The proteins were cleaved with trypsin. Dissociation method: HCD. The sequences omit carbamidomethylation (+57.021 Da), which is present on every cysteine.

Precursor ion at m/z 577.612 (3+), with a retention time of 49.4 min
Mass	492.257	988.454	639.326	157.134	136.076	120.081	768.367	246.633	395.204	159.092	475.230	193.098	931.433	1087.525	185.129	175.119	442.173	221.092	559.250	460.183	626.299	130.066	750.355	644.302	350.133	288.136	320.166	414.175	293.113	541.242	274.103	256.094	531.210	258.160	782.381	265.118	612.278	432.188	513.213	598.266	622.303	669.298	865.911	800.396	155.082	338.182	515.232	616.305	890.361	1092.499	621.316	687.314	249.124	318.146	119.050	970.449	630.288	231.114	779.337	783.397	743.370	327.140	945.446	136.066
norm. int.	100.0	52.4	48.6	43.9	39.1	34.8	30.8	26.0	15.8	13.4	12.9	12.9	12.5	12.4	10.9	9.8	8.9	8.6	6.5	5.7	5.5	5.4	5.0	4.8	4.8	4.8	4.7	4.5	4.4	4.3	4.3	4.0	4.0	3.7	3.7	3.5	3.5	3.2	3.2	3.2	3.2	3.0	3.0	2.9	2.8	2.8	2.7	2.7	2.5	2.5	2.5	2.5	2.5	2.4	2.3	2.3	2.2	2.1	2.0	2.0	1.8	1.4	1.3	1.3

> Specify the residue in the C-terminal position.
R (arginine).

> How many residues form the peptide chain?
Length: 15 residues.

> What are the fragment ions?
ion	m/z
y1	175.119
y2	338.182
y3	395.204
y4	492.257
y4 2+	246.633
y5	639.326
y5 2+	320.166
y6	768.367
y7	931.433
y8	988.454
y9	1087.525
b2	185.129
b6	644.302
b7	743.370
b8	800.396
b10	1092.499
y4-NH3	475.230
y5-NH3	622.303
y6-H2O	750.355
y8-H2O	970.449
b6-H2O	626.299
b8-H2O	782.381
b9-H2O	945.446
a2	157.134
p 2+	865.911
PG internal	155.082
GY-CO internal	193.098
GY internal	221.092
N[+0.9840]GT-H2O internal	256.094
YE-CO internal	265.118
N[+0.9840]GT internal	274.103
TW internal	288.136
YE internal	293.113
PGY internal	318.146
GYE internal	350.133
N[+0.9840]GTW internal	460.183
immonium F	120.081
immonium Y	136.076
immonium W	159.092

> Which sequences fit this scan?
AIN[+0.9840]GTWVGYEFPGYR (very high)

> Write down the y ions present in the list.
y1, y2, y3, y4, y5, y6, y7, y8 and y9.

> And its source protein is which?
Beta-crystallin B3 (CRYBB3, P26998), residues 153 to 167.

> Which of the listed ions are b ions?
b2, b6, b7, b8 and b10.

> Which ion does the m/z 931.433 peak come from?
Ion: y7. m/z: 931.433. Corresponds to the last 7 residues (YEFPGYR), charge 1+.